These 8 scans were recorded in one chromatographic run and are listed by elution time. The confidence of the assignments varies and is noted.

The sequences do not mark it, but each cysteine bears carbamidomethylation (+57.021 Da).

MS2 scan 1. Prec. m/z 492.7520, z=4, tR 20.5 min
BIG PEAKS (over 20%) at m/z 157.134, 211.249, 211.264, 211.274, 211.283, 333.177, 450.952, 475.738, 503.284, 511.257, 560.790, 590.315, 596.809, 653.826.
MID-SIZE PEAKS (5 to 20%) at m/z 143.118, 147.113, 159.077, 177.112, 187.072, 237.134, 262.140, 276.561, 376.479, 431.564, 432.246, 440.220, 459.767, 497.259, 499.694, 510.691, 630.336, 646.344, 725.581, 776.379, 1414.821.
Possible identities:
#1 KPAESGHTAAAVADASAVADK as its M+1 isotope - very strong, 99%
Matched peaks:
511.257,b11++
475.738,b10++
503.284,y5
653.826,b14++
333.177,y3
590.315,y6
560.790,b12++
147.113,y1
432.246,y4
776.379,y8
159.077,int. AS
262.140,y2
187.072,int. AD
440.220,b9++

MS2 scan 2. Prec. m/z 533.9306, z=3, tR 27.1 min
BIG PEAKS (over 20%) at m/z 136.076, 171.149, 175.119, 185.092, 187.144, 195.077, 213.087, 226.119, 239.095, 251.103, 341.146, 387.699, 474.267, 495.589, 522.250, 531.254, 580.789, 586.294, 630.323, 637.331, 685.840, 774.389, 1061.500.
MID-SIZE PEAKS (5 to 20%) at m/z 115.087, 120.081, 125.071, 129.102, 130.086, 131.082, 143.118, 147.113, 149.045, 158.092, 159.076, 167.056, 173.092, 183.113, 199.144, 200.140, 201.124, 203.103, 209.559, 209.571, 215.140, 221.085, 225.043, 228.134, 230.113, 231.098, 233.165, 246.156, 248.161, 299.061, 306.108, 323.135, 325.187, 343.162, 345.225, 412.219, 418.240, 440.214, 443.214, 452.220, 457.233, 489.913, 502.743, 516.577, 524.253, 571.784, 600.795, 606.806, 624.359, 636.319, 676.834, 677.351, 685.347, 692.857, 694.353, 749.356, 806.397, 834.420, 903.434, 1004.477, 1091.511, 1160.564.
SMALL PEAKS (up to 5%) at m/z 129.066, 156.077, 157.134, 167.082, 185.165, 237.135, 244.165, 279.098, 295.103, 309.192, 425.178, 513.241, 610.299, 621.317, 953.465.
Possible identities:
#1 DPQVVGTEHYEVAR - very strong, 99%
Matched peaks:
580.789,y10++
531.254,y9++
637.331,y5
185.092,a2
630.323,y11++
136.076,Y immonium
685.840,y12-NH3++
387.699,y6++
774.389,y6
1061.500,y9
341.146,b3
175.119,y1
474.267,y4
213.087,b2
226.119,int. PQ
495.589,y13+++
195.077,b2-H2O
171.149,int. VV-CO
440.214,b4
502.743,y8++
200.140,int. QV-CO
903.434,y7
571.784,y10-H2O++
345.225,y3
1160.564,y10
685.347,y12-H2O++
323.135,b3-H2O
694.353,y12++
246.156,y2
159.076,int. GT
452.220,y7++
1004.477,y8
443.214,y7-H2O++
203.103,int. TE-CO
231.098,int. TE
228.134,int. QV
325.187,int. PQV
199.144,int. VV
158.092,y1-NH3
412.219,a4
131.082,int. GT-CO
425.178,int. GTEH
621.317,y11-H2O++

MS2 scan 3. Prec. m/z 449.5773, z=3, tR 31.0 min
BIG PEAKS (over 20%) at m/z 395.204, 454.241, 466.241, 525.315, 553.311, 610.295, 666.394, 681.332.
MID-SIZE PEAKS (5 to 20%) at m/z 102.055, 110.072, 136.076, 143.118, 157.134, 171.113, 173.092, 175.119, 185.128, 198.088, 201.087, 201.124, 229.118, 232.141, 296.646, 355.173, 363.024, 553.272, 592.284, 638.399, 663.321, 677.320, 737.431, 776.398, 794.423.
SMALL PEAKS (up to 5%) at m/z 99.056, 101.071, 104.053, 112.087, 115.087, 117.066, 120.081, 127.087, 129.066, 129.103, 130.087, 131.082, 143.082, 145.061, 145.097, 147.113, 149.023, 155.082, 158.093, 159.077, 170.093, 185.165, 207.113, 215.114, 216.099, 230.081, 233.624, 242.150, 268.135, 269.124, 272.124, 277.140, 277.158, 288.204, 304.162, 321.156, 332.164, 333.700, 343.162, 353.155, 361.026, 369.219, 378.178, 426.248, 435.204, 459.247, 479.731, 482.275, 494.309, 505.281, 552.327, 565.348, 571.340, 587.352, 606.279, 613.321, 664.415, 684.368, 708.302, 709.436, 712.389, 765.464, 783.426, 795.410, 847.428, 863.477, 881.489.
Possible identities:
#1 (+26)-RGDVVLAGSAYGR - moderate, 70%
Matched peaks:
553.311,b5
610.295,y6
666.394,b6
681.332,y7
454.241,b4
395.204,y3
466.241,y4
525.315,a5
638.399,a6
355.173,b3
136.076,Y immonium
175.119,y1
553.272,y5
794.423,y8
663.321,y7-H2O
232.141,y2
592.284,y6-H2O
296.646,y6-H2O++
737.431,b7
157.134,int. LA-CO
198.088,int. AGS-H2O
185.128,int. LA
378.178,y3-NH3
709.436,a7
268.135,y5-H2O++
131.082,int. SA-CO
272.124,int. GDV
159.077,int. SA
129.066,int. AG
158.093,y1-NH3
332.164,y7-H2O++
145.061,int. GS
216.099,int. AGS
215.114,y2-NH3
863.477,b9-H2O
101.071,int. AG-CO
277.158,b5++
369.219,b7++
333.700,b6++
277.140,y5++
117.066,int. GS-CO
112.087,R-NH3 immonium
881.489,b9
426.248,a4
242.150,int. LAG
233.624,y4++

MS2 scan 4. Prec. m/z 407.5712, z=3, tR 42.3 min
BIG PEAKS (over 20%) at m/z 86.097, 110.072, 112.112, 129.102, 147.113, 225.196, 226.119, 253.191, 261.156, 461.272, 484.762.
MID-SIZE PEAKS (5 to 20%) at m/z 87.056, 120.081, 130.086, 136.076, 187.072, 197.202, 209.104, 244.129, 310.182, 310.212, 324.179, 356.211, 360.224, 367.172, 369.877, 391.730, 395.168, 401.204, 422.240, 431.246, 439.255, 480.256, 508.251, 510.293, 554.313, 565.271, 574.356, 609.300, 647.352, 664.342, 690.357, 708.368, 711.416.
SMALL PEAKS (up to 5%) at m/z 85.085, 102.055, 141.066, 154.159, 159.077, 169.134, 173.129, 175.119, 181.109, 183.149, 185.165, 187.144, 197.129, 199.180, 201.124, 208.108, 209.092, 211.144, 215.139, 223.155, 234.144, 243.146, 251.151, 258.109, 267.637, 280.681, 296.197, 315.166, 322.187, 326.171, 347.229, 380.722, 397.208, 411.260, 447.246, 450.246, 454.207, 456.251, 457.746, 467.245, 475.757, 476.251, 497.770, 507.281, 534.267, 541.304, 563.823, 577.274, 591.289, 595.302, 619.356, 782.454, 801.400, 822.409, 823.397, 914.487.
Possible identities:
#1 (+26)-ILGEAHITVNK - strong, 85%
Matched peaks:
112.112,a1
225.196,a2
86.097,L/I immonium
129.102,y1-H2O
110.072,H immonium
484.762,y9++
261.156,y2
253.191,b2
461.272,y4
147.113,y1
130.086,y1-NH3
324.179,b6++
574.356,y5
356.211,y6++
395.168,int. GEAH
391.730,y7++
187.072,int. GE
244.129,y2-NH3
439.255,b4
422.240,b8-H2O++
310.212,b3
87.056,N immonium
209.104,int. AH
647.352,b6
510.293,b5
431.246,b8++
711.416,y6
360.224,y3
159.077,int. GE-CO
782.454,y7
251.151,int. HI
173.129,int. TV-CO
201.124,int. TV
197.129,int. IT-H2O
541.304,y10++
380.722,b7++
322.187,int. AHI
215.139,int. IT
258.109,int. GEA
243.146,y2-H2O
619.356,a6
475.757,y9-H2O++
181.109,int. AH-CO
456.251,y8++
476.251,y9-NH3++
411.260,a4
223.155,int. HI-CO
102.055,E immonium
315.166,int. TVN
447.246,y8-H2O++
187.144,int. IT-CO

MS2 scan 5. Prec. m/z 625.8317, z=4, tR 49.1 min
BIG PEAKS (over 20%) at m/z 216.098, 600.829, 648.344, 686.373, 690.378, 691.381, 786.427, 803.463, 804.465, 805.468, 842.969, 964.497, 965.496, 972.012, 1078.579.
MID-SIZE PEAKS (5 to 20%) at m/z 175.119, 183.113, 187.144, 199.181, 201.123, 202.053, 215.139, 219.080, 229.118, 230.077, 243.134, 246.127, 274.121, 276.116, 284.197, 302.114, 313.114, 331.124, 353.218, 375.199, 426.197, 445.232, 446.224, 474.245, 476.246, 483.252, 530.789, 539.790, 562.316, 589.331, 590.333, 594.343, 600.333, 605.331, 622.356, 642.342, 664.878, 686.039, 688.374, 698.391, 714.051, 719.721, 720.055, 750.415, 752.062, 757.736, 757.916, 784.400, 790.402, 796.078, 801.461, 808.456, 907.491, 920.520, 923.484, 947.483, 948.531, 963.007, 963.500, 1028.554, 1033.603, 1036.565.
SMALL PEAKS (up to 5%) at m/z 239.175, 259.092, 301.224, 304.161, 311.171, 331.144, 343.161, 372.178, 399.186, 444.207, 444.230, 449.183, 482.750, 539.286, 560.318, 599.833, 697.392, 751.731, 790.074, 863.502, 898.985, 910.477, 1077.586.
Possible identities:
#1 IDNTIEELGWKPGISMEAALRR as its M+1 isotope - very strong, 99%
Matched peaks:
786.427,y14++
972.012,y17++
600.829,y11++
686.373,y18+++ iso1
648.344,y17+++
842.969,y15++
907.491,y16++
201.123,a2
175.119,y1
229.118,b2
963.500,y17-NH3++
796.078,y21+++
720.055,y19+++ iso1
1028.554,y18++
664.878,y12++
686.039,y18+++
757.916,y13++
757.736,y20+++
331.124,int. DNT
719.721,y19+++
698.391,y6-NH3
313.114,int. DNT-H2O
562.316,y15+++
426.197,b4-H2O
605.331,y16+++
963.007,y17-H2O++
539.286,b5-H2O
898.985,y16-NH3++
372.178,int. IEE
343.161,b3
444.207,b4

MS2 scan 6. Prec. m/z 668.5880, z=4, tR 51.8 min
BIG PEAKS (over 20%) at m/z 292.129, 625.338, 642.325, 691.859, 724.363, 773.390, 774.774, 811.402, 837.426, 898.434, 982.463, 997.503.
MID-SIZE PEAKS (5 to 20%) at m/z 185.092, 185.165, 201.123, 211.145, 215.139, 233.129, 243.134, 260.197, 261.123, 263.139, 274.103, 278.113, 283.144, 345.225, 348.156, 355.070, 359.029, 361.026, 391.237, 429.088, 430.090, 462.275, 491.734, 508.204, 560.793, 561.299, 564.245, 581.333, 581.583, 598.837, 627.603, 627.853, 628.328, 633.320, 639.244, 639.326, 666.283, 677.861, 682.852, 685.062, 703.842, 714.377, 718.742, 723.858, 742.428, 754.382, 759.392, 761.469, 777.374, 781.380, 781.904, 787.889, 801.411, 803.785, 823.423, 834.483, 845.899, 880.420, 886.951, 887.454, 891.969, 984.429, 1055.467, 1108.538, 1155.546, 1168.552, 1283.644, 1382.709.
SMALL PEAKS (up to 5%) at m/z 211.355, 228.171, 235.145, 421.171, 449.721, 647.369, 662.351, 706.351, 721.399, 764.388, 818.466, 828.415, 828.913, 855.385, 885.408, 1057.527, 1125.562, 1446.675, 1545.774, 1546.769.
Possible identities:
#1 VKDEFRFPTYVYQVSGEYAMLK as its M+1 isotope - very strong, 99%
Matched peaks:
691.859,b11++
898.434,y8
811.402,y7
642.325,b10++
837.426,b13++
773.390,b12++
997.503,y9
625.338,y5
292.129,int. YQ
1382.709,b11
561.299,b9++ iso1
391.237,y3
1283.644,b10
462.275,y4
260.197,y2
633.320,b10-H2O++
754.382,y6
274.103,int. SGE
560.793,b9++
682.852,b11-H2O++
887.454,b14++ iso1
1108.538,y10-NH3
880.420,y8-H2O
211.145,b2-NH3
886.951,b14++
263.139,int. YV
828.913,b13-NH3++
1546.769,b12 iso1
421.171,int. GEYA
1125.562,y10
764.388,b12-H2O++
1545.774,b12
828.415,b13-H2O++
235.145,int. YV-CO
228.171,b2
449.721,y8++

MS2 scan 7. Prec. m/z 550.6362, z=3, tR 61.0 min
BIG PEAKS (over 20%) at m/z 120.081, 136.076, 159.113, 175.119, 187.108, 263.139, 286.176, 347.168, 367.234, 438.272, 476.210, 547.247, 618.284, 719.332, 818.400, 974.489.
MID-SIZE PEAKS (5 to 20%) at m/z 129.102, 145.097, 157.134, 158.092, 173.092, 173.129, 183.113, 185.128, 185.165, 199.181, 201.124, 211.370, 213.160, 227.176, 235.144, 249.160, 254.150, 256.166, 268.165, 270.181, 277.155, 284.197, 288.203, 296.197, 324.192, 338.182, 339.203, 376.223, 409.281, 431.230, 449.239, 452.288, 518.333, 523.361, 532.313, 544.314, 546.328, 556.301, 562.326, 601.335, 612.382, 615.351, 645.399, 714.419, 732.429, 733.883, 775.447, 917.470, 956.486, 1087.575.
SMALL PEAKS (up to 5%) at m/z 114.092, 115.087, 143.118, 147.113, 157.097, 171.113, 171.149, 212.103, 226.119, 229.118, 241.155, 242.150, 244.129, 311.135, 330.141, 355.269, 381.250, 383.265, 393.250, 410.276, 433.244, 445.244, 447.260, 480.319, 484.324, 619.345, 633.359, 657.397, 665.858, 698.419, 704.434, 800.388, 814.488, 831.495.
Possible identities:
#1 SVVYLLGVVTAAEGDR as its M+1 isotope - very strong, 99%
Matched peaks:
159.113,a2
719.332,y7
547.247,y5
618.284,y6
187.108,b2
818.400,y8
347.168,y3
476.210,y4
974.489,y10
175.119,y1
136.076,Y immonium
263.139,int. VY
286.176,b3
376.223,int. VYL
235.144,int. VY-CO
173.092,int. TA
714.419,b7-H2O
284.197,int. LLG
145.097,int. TA-CO
1087.575,y11
732.429,b7
249.160,int. YL-CO
277.155,int. YL
201.124,int. VT
199.181,int. LL-CO
129.102,int. GV-CO
544.314,b5-H2O
431.230,b4-H2O
270.181,int. LGV
268.165,b3-H2O
449.239,b4
183.113,int. VT-H2O
227.176,int. LL
173.129,int. VT-CO
562.326,b5
956.486,y10-H2O
917.470,y9
256.166,int. GVV
158.092,y1-NH3
831.495,b8
657.397,b6-H2O
383.265,int. LLGV
330.141,y3-NH3
244.129,int. TAA
704.434,a7
447.260,int. YLLG
800.388,y8-H2O
157.097,int. GV
171.113,int. LG
226.119,int. TAA-H2O
143.118,int. LG-CO

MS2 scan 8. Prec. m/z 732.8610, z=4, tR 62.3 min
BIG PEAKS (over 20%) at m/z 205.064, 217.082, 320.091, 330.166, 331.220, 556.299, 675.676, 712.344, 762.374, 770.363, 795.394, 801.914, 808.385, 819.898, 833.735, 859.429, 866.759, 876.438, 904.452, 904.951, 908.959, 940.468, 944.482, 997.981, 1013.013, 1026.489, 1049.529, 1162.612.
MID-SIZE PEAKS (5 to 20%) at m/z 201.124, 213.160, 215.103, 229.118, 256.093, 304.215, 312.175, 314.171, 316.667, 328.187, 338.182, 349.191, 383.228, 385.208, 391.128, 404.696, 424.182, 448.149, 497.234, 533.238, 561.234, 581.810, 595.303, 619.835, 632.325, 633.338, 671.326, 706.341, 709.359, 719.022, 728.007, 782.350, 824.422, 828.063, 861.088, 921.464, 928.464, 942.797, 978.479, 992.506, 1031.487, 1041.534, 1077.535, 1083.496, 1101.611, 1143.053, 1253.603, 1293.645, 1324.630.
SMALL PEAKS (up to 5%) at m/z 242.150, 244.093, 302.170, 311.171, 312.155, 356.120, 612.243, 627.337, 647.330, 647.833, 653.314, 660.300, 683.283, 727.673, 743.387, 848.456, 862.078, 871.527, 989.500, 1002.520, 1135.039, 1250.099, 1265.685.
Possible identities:
#1 TDLVDVMEHAVN(deam)GKLDSIELDWDRR as its M+1 isotope - moderate, 80%
Matched peaks:
833.735,y21+++
217.082,b2
866.759,y22+++
330.166,b3
944.482,y16++
904.452,y23+++
801.914,y13++
1013.013,y17++
331.220,y2
795.394,y20+++
859.429,y14++
908.959,y15++
675.676,y17+++
762.374,y19+++
595.303,y9++
328.187,int. DLV
1077.535,y18++
316.667,y4++
1143.053,y19++
828.063,b22+++
709.359,y11++
632.325,y4
314.171,int. VDV
942.797,y24+++
302.170,a3
312.155,b3-H2O
1250.099,y21++

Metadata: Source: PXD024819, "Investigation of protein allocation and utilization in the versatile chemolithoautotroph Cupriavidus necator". Sample from Cupriavidus necator H16. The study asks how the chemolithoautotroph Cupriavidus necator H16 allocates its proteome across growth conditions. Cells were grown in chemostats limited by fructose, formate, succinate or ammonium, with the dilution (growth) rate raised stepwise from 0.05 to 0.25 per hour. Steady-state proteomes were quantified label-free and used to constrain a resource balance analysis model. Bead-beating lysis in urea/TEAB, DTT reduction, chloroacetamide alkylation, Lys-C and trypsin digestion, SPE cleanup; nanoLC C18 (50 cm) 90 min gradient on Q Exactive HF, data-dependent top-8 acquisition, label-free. Sample details: strain: H16 (DSM 428); genome: GCA_000009285.2; material: whole cells; setting: chemostat steady state; medium: minimal medium, ammonium limitation (fructose carbon source); dilution rate: 0.20 per hour. The enzyme used for digestion was trypsin. Which instrument and fragmentation? Q Exactive HF and HCD.